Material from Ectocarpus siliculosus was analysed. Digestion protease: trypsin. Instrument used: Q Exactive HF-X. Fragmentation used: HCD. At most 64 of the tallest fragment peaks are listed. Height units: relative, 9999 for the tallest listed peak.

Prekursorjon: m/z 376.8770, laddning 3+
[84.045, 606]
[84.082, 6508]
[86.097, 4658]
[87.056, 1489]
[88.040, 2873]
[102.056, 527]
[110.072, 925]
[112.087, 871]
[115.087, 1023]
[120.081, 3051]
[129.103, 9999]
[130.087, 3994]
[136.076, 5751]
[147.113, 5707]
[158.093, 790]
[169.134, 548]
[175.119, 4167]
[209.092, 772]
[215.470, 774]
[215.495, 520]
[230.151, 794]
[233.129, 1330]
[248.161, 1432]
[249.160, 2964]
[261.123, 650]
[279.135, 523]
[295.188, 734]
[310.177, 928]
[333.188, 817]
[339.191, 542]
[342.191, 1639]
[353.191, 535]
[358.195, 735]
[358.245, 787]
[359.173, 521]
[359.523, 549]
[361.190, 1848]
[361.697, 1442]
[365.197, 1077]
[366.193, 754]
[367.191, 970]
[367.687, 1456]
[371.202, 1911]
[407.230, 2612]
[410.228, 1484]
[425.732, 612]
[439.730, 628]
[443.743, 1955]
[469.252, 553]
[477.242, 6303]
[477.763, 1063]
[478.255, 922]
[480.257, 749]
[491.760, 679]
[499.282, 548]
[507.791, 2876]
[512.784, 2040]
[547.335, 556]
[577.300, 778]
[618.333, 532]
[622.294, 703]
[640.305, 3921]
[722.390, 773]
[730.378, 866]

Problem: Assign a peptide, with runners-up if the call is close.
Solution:
- NKRPPEPYK - high

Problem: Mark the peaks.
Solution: y1 147.113, y2 310.177, y3 407.230, y6 730.378, y7(2+) 443.743, y8(2+) 507.791, b6 722.390, b6(2+) 361.697, b7(2+) 410.228, b8(2+) 491.760, y1-H2O 129.103, y1-NH3 130.087, y8-NH3(2+) 499.282, b6-NH3(2+) 353.191, a1 87.056, precursor-NH3(3+) 371.202, internal-RPPE 480.257, immonium E-H2O 84.045, immonium K-NH3 84.082, immonium E 102.056, immonium R-NH3 112.087, immonium Y 136.076

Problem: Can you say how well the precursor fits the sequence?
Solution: The mass error is +0.4 ppm, as the calculated m/z is 376.8769.

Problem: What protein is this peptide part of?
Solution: Large ribosomal subunit protein uL6c (rpl6, D1J738), residues 150 to 158.

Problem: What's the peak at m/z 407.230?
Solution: The annotation at m/z 407.230 is y3, which stands for the last 3 residues (PYK), charge 1+.